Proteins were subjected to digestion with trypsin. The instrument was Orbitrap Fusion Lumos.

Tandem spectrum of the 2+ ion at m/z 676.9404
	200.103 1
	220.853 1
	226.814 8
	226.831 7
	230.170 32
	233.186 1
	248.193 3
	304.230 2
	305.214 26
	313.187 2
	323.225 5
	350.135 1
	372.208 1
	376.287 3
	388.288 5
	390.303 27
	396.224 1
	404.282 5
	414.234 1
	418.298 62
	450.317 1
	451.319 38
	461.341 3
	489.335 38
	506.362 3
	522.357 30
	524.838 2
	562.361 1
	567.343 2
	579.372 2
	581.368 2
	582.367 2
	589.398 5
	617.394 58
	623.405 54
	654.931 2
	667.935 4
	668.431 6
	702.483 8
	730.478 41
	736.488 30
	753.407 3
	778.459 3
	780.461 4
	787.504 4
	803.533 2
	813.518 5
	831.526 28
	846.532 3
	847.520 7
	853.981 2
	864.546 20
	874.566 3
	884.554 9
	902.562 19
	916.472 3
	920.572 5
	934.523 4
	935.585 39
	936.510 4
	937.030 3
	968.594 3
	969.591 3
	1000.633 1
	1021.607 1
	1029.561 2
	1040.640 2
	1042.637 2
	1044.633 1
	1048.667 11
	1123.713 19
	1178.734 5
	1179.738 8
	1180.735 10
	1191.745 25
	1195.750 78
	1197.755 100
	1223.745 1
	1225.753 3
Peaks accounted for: 451.319 = y1 +K[TMTpro] | 522.357 = y2 +A | 623.405 = y3 +T | 736.488 = y4 +L | 864.546 = y5 +Q | 935.585 = y6 +A | 418.298 = b1 +[TMTpro]-L | 489.335 = b2 +A | 617.394 = b3 +Q | 730.478 = b4 +L | 831.526 = b5 +T | 902.562 = b6 +A | 846.532 = y5-H2O | 847.520 = y5-NH3 | 813.518 = b5-H2O | 884.554 = b6-H2O | 390.303 = a1 | 461.341 = a2 | 589.398 = a3 | 702.483 = a4 | 803.533 = a5 | 874.566 = a6 | 667.935 = prec-H2O++ | 668.431 = prec-NH3++ | 200.103 = int(AQ) | 313.187 = int(AQL) | 414.234 = int(AQLT) | 305.214 = intact tag
Rank 1: [TMTpro]-LAQLTAK[TMTpro], probability 0.99
Elemental formula: C49[13C]14H111N11[15N]4O16 | Mass error: -1.6 ppm | Share of listed intensity explained: 59% | Bond coverage: 6 of 6 | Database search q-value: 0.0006 | Observed mass: 1351.866 Da